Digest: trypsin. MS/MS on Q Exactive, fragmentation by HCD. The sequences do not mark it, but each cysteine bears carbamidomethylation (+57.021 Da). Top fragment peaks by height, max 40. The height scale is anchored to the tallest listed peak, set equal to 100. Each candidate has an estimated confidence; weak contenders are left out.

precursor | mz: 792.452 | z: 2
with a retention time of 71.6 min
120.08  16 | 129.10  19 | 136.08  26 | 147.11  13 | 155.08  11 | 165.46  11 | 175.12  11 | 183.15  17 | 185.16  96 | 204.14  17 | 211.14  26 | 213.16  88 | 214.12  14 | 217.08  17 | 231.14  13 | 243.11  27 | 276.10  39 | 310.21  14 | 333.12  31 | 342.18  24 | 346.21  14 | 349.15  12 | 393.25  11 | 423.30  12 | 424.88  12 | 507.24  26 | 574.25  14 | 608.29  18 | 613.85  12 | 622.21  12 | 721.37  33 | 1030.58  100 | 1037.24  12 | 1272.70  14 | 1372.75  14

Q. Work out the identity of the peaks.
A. 147.11: y1, 204.14: y2, 507.24: y5, 608.29: y6, 721.37: y7, 1030.58: y10, 213.16: b2, 129.10: y1-H2O, 185.16: a2, 183.15: internal PL-CO, 211.14: internal PL, 214.12: internal VN, 217.08: internal TN[+0.9840], 243.11: internal NQ, 310.21: internal PLV, 342.18: internal VNQ, 423.30: internal PLVL

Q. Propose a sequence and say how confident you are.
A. VIVNQPLVLTSTN[+0.9840]GK, 0.95